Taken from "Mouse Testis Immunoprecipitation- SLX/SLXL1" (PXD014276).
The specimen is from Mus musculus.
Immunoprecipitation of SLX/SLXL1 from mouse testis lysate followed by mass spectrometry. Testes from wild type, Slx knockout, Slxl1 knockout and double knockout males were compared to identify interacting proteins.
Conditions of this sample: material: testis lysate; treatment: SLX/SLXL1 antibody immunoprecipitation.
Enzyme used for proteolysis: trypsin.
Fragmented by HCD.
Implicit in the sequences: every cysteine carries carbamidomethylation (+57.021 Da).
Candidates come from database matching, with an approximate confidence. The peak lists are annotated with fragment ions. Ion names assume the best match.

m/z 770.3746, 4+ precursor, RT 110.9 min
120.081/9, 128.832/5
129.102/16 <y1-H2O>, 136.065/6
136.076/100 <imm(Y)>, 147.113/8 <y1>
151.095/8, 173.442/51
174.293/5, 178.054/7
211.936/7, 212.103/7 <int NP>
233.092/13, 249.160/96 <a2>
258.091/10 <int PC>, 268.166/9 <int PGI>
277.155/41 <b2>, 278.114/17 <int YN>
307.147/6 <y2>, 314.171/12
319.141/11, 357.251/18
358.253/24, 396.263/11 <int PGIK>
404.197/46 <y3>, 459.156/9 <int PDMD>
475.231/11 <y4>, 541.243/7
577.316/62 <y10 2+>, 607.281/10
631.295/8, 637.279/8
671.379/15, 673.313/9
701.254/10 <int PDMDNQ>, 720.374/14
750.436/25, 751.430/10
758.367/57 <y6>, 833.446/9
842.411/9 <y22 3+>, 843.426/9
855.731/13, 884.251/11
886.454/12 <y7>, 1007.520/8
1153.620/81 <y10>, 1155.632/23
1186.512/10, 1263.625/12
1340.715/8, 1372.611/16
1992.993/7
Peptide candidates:
  YLYNPDMDNQKLEDSVPGIKPWAPCK, probable
Mods: only the fixed ones
Molecular formula: C138H208N34O42S2
Precursor mass error: +2.1 ppm
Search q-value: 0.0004
Source protein: NAD(P)(+)--arginine ADP-ribosyltransferase (Art3, E9QNU1)
Location: 277-302
Species: Mus musculus